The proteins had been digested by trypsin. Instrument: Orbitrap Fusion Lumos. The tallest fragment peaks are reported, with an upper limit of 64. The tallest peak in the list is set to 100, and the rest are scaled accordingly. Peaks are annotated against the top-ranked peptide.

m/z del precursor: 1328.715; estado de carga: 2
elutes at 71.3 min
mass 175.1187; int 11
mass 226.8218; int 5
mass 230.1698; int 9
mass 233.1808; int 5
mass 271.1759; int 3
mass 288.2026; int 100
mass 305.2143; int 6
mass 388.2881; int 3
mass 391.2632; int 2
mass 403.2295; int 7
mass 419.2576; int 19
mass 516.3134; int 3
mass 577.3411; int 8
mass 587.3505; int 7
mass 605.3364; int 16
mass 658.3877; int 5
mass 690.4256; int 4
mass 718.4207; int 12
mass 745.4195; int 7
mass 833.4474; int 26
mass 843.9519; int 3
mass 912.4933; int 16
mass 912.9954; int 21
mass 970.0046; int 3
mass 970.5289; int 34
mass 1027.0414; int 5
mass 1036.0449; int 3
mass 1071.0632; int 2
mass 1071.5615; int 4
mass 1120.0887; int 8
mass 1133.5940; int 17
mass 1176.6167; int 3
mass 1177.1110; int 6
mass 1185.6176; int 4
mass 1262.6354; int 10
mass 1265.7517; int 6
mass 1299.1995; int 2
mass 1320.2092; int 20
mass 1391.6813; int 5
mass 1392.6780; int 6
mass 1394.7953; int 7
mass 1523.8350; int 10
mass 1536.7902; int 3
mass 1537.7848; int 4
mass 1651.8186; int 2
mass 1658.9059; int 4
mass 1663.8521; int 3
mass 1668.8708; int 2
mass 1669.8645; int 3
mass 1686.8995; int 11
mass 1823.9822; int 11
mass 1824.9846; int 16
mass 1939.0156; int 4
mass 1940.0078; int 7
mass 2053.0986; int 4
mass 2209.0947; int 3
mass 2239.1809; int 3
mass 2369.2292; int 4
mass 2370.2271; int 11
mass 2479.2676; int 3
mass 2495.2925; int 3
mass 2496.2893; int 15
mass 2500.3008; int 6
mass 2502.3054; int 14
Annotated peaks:
* 175.1187 = y1
* 271.1759 = y2-17
* 288.2026 = y2
* 305.2143 = intact tag
* 391.2632 = a1
* 403.2295 = y3
* 419.2576 = b1
* 516.3134 = y4
* 577.3411 = a2
* 587.3505 = y5
* 605.3364 = b2
* 658.3877 = y6
* 690.4256 = a3
* 718.4207 = b3
* 745.4195 = y7
* 833.4474 = b4
* 843.9519 = b8^2
* 912.4933 = y13^2
* 912.9954 = y13^2 isotope
* 970.0046 = y14^2
* 970.5289 = y9
* 1071.0632 = b13^2
* 1071.5615 = b13^2 isotope
* 1133.5940 = y10
* 1262.6354 = y11
* 1265.7517 = b5
* 1320.2092 = prec-17^2
* 1391.6813 = y12
* 1392.6780 = y12 isotope
* 1394.7953 = b6
* 1523.8350 = b7
* 1658.9059 = a8
* 1669.8645 = b8-17
* 1686.8995 = b8
* 1823.9822 = y13
* 1824.9846 = y13 isotope
* 1939.0156 = y14
* 1940.0078 = y14 isotope
* 2369.2292 = b15
Best candidate: (tmtpro)-NWIDK(tmtpro)EEYPQSAAIDLR
Estimated probability: 99%
PTMs: a TMTpro tag on the N-terminus and a TMTpro tag on K5
Molecular formula: C107[13C]14H188N26[15N]4O36
Explained intensity: 78%
Backbone bonds with an ion: 15 of 16
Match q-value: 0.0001